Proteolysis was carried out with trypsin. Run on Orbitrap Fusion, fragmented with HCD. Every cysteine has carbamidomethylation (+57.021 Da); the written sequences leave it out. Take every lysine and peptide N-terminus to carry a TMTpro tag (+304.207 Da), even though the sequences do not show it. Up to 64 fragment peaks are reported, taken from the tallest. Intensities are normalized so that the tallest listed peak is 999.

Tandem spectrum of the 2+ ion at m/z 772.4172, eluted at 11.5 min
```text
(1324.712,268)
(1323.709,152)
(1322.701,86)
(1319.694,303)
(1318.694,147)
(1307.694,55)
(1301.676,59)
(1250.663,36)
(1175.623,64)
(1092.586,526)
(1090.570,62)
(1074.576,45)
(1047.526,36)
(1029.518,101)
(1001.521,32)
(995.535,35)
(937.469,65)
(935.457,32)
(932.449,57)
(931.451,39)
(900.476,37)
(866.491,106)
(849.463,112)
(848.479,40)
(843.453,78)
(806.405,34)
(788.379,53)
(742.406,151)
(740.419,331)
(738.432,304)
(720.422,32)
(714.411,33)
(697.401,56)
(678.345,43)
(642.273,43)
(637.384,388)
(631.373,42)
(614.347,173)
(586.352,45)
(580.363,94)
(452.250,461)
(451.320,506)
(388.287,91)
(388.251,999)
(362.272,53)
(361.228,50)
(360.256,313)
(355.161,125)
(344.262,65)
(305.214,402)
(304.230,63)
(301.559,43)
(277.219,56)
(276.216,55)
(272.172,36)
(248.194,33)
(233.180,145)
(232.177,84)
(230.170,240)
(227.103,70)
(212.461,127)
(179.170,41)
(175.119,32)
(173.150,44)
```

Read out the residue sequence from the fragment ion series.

For the precursor at m/z 772.4172 in charge state 2+, the neutral mass is 1542.820 Da.

Beginning at water plus a proton (19.018), read the y ions from the C-terminus:
y1 451.320: +432.302 = K(+304.21)
y2 580.363: +129.043 = E
y3 637.384: +57.021 = G
y4 738.432: +101.048 = T
y5 866.491: +128.059 = Q
y6 995.535: +129.044 = E
y7 1092.586: +97.051 = P
How far from the last y ion to MH+? 451.24 = M(+15.99) with the terminal +304.21

From the N-terminus, the b series, with one proton (1.007) as its origin:
b1 452.250: +451.243 = M(+15.99) with the terminal +304.21
b3 678.345: +226.095 = perhaps E + P (order unknown)
b4 806.405: +128.060 = Q

So the match is M(+15.99)PEQTGEK, and its mass works out to 1542.821 Da.

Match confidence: 0.99
Assigned peaks: 451.320 y1, 580.363 y2, 637.384 y3, 738.432 y4, 866.491 y5, 995.535 y6, 1092.586 y7, 452.250 b1, 678.345 b3, 806.405 b4, 720.422 y4-H2O, 848.479 y5-H2O, 849.463 y5-NH3, 1074.576 y7-H2O, 614.347 b3-CH4SO, 742.406 b4-CH4SO, 843.453 b5-CH4SO, 900.476 b6-CH4SO, 1029.518 b7-CH4SO, 740.419 p-CH4SO++, 355.161 internal-PEQ, 642.273 internal-PEQTGE, 305.214 cleaved tag